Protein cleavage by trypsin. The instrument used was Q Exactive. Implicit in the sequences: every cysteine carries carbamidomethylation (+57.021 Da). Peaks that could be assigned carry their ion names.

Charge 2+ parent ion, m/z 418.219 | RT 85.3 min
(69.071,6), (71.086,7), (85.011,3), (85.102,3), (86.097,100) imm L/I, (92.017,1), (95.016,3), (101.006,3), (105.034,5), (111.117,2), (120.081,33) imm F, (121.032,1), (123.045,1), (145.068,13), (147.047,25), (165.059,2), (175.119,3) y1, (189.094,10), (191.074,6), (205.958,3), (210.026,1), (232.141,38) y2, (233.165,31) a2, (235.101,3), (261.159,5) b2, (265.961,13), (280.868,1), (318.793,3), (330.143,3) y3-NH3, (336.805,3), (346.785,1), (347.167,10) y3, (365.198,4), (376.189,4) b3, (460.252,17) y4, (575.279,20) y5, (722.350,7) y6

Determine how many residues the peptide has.
Number of residues: 7.

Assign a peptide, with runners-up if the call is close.
IFDLN[+0.9840]GR
Chance of being right: 99%

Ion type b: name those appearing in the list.
b2 and b3.

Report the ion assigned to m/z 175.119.
For m/z 175.119, the assignment is y1: the last residue (R), charge 1+.

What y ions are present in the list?
y1, y2, y3, y4, y5 and y6.

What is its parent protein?
Translation initiation factor, putative (Tc00.1047053511303.60, Q4DSL1, Trypanosoma cruzi), residues 559 to 565.